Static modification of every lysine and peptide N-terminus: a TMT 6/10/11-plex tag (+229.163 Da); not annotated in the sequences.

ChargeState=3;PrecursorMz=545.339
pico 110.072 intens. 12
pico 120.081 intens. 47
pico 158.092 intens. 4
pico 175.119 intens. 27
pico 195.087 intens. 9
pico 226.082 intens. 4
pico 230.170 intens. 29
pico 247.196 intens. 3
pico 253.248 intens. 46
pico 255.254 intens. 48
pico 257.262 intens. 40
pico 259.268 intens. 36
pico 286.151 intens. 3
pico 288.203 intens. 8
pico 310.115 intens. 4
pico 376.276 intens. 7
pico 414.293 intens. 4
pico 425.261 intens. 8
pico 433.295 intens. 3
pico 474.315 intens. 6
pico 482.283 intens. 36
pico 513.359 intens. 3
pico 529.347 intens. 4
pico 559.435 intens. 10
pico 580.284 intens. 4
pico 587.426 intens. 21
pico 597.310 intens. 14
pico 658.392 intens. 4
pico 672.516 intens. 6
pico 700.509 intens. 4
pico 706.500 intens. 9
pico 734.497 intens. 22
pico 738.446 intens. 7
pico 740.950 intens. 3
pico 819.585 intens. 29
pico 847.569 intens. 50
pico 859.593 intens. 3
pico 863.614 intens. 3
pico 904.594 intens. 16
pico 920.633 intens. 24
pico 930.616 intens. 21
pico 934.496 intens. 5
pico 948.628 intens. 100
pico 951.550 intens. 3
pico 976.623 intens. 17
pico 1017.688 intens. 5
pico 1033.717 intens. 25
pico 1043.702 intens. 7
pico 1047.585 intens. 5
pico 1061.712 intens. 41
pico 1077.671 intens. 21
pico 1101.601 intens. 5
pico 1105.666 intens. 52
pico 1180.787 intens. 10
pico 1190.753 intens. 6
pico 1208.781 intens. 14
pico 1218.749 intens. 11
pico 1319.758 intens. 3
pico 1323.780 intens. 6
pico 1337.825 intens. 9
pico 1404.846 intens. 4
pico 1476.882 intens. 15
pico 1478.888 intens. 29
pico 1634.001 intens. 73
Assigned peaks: 175.119 = y1 +R, 529.347 = y4 +ILQ, 658.392 = y5 +E, 934.496 = y7 +FE, 1047.585 = y8 +L, 587.426 = b1 +K, 700.509 = b2 +L, 847.569 = b3 +F, 976.623 = b4 +E, 1105.666 = b5 +E, 1218.749 = b6 +I, 158.092 = y1-17, 286.151 = y2-17, 559.435 = a1, 672.516 = a2, 819.585 = a3, 948.628 = a4, 1077.671 = a5, 1190.753 = a6, 1634.001 = precursor, 120.081 = imm F, 230.170 = tag ion
What it could be:
#1 KLFEEILQR [firm, 99%]
Modified residues: only the fixed ones | Share of listed intensity explained: 48% | Backbone bonds with an ion: 7 of 8 | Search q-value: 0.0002 | Protein's organism: Pisum sativum | Order not fixed by the main ion series: L7-Q8

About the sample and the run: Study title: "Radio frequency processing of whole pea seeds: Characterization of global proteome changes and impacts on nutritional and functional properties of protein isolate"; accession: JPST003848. Sampled organism(s): Lathyrus oleraceus subsp. oleraceus. Enzyme used for proteolysis: trypsin. The peptides were measured on Q Exactive.